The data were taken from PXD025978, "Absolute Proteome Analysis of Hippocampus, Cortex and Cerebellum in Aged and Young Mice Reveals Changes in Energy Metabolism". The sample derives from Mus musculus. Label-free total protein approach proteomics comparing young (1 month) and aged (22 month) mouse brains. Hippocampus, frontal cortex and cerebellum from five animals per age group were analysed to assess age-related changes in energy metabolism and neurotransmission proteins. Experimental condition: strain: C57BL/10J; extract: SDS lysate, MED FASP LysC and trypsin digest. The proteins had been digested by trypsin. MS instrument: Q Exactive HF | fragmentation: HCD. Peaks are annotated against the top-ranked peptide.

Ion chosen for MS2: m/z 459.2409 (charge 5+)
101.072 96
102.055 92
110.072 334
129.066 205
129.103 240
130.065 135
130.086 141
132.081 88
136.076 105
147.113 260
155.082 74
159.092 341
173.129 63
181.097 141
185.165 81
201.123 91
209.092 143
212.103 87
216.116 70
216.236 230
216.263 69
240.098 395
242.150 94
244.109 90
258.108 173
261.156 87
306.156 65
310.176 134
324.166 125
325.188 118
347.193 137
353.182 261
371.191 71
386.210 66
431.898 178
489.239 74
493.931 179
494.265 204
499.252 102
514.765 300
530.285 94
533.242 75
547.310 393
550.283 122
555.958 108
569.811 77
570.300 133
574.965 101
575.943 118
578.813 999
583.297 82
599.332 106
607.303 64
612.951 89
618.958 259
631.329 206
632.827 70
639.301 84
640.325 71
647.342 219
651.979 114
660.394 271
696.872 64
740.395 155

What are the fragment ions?
Imm-Q = 101.07, a1 = 102.06, Imm-H = 110.07, internal AG = 129.07, y1-H2O = 129.10, y1-NH3 = 130.09, y1 = 147.11, internal PG = 155.08, Imm-W = 159.09, b2-H2O = 240.10, internal QL = 242.15, internal GW = 244.11, b2 = 258.11, internal SVH-H2O = 306.16, internal SVH = 324.17, b3-H2O = 353.18, b3 = 371.19, y10^3 = 386.21, y11^3 = 431.90, y13^3 = 493.93, y13^3 M+1 = 494.27, b4 = 499.25, y9^2 = 530.29, y14^3 = 555.96, y10-H2O^2 = 569.81, y10-NH3^2 = 570.30, y15^3 = 574.97, y10^2 = 578.81, y11^2 = 647.34, y12^2 = 696.87, y13^2 = 740.40

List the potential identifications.
EQLQAGWSVHPGAQTDRQRK
Probability correct: 0.90